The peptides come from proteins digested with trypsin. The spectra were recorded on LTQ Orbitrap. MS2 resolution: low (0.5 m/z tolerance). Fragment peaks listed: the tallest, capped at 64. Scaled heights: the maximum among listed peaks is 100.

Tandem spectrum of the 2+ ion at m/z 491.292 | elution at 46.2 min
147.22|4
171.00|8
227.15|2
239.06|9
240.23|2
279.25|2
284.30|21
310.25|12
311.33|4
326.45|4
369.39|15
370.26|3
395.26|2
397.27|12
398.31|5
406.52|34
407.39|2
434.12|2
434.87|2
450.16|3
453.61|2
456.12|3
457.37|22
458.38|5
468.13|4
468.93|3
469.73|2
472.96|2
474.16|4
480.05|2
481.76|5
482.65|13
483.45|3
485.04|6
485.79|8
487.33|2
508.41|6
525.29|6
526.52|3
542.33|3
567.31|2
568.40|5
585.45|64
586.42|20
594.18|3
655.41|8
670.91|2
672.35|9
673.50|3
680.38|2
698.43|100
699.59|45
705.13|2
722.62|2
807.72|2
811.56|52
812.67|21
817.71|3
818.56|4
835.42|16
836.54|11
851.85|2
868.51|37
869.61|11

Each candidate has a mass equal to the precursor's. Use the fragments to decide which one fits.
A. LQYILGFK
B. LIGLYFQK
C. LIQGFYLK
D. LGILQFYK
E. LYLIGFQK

(D)
Count the b and y ions that match: 5 for A, 9 for B, 6 for C, 15 for D and 6 for E.

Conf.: almost certain
Peak assignments: 147.22 -> y1 | 171.00 -> b2 | 284.30 -> b3 | 310.25 -> y2 | 369.39 -> a4 | 397.27 -> b4 | 406.52 -> y6++ | 457.37 -> y3 | 458.38 -> y3 isotope | 482.65 -> precursor-H2O++ | 508.41 -> b5-NH3 | 525.29 -> b5 | 568.40 -> y4-NH3 | 585.45 -> y4 | 586.42 -> y4 isotope | 655.41 -> b6-NH3 | 672.35 -> b6 | 673.50 -> b6 isotope | 698.43 -> y5 | 699.59 -> y5 isotope | 811.56 -> y6 | 812.67 -> y6 isotope | 818.56 -> b7-NH3 | 835.42 -> b7 | 836.54 -> b7 isotope | 868.51 -> y7 | 869.61 -> y7 isotope